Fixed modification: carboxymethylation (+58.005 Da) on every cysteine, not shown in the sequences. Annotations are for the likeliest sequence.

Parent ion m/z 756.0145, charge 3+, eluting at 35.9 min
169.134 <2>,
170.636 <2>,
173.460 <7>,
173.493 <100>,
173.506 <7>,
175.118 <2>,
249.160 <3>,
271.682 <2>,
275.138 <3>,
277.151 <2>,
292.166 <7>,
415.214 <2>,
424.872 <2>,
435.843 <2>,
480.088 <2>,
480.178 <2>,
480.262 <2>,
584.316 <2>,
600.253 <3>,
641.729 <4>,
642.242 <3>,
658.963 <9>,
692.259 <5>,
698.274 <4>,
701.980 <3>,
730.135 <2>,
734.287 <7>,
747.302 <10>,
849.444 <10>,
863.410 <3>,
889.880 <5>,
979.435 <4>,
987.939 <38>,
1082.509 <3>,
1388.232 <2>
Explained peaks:
849.444: y7
889.880: y14^2
987.939: y16^2 +PV
658.963: y16^3
292.166: b2 +YK
979.435: y16-17^2
275.138: b2-17
Rank 1: YKPVCNQVECHPYLNQSK
Probability: 0.60
Measured neutral mass: 2265.022 Da

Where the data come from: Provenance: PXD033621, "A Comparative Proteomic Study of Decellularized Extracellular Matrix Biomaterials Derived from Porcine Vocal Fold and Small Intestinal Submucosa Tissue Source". Organism of origin: Sus scrofa. Proteolysis was carried out with trypsin. Instrument for these spectra: Orbitrap Fusion.